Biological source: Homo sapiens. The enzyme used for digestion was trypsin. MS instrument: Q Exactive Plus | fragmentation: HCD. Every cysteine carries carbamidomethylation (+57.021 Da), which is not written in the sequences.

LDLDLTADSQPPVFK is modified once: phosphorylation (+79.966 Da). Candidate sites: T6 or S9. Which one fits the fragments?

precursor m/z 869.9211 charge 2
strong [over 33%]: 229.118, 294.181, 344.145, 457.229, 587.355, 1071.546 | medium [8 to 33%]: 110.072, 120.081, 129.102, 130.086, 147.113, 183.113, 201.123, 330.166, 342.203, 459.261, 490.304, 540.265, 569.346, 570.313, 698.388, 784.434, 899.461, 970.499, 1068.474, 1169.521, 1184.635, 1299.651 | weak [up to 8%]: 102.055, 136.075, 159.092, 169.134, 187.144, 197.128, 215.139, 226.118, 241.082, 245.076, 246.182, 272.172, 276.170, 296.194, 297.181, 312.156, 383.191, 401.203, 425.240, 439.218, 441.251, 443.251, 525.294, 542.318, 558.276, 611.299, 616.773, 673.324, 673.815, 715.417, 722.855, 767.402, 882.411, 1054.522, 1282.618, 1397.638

The site of modification is S9; the peptide is LDLDLTADS[Phospho]QPPVFK. The ion evidence from y_7 at 882.411 and y_9 at 1068.474 matches a modified S9 and not a modification on T6.

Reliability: 0.99
Annotated peaks: y_1 = 147.11; y_2 = 294.18; y_4 = 490.30; y_5 = 587.36; y_6 = 715.42; y_7 = 882.41; y_9 = 1068.47; y_10 = 1169.52; y_11 = 1282.62; y_12 = 1397.64; b_2 = 229.12; b_3 = 342.20; b_4 = 457.23; b_5 = 570.31; y_1-18 = 129.10; y_1-17 = 130.09; y_2-18 = 276.17; y_6-17 = 698.39; y_7-98 = 784.43; y_8-98 = 899.46; y_9-98 = 970.50; y_10-98 = 1071.55; y_11-98 = 1184.64; y_12-98 = 1299.65; b_4-18 = 439.22; a_2 = 201.12; a_5 = 542.32; PV-28 internal = 169.13; LT-28 internal = 187.14; PV internal = 197.13; LT internal = 215.14; QP internal = 226.12; DLT-18 internal = 312.16; DLT internal = 330.17; DLD internal = 344.15; DLTA internal = 401.20; PPVF internal = 441.25; LDLT internal = 443.25; F immonium = 120.08